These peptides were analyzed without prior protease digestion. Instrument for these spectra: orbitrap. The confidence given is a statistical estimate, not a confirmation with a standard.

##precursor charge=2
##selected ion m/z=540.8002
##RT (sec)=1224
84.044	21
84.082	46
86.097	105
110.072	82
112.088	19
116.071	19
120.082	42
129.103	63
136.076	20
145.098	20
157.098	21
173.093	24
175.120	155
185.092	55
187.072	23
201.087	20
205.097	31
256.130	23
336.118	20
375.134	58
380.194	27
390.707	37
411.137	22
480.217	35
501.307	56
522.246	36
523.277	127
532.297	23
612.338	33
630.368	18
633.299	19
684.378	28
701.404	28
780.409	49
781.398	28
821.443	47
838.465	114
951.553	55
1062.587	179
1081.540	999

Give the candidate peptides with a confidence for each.
* ELHAAEVRR [99%]

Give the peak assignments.
84.044: imm(E-H2O); 86.097: imm(L/I); 110.072: imm(H); 112.088: imm(R-NH3); 175.120: y(1); 380.194: b(3); 630.368: y(5); 633.299: b(6)-H2O; 684.378: y(6)-NH3; 701.404: y(6); 821.443: y(7)-NH3; 838.465: y(7); 951.553: y(8)

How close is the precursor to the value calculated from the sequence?
Theoretical m/z = 540.7991, thus error = +2.1 ppm.